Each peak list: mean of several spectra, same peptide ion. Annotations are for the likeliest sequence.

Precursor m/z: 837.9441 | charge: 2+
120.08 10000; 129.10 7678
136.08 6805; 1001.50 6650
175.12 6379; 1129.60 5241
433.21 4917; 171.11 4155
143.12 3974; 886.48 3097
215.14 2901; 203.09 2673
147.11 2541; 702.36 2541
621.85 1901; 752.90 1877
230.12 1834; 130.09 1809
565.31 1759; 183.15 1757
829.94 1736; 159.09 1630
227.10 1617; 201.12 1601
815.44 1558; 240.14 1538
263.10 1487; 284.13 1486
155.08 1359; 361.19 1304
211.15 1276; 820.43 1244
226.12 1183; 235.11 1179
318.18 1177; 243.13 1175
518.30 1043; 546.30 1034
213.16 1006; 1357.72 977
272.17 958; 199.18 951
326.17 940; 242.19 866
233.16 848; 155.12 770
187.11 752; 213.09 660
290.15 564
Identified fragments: 175.12 -> y1, 290.15 -> y2, 361.19 -> y3, 702.36 -> y6, 815.44 -> y7, 886.48 -> y8, 1001.50 -> y9, 1129.60 -> y10, 565.31 -> y10 2+, 621.85 -> y11 2+, 1357.72 -> y12, 752.90 -> y13 2+, 171.11 -> b2, 318.18 -> b3, 433.21 -> b4, 546.30 -> b5, 143.12 -> a2, 518.30 -> a5, 235.11 -> internal FD-CO, 242.19 -> internal IK, 263.10 -> internal FD, 120.08 -> immonium F
Best hit: GIFDIKDAINQVADR
Est. probability: 99%
Modifications: none | Elemental formula: C73H119N21O24 | Matched intensity: 56% | Bonds covered: 11 of 14 | Protein match: Uncharacterized protein YheO (yheO, P64624) | Protein's organism: Escherichia coli | Stretches of unproven order: G1-I2, N10-V12

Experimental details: Taxonomy: Escherichia coli. Fragmented by HCD.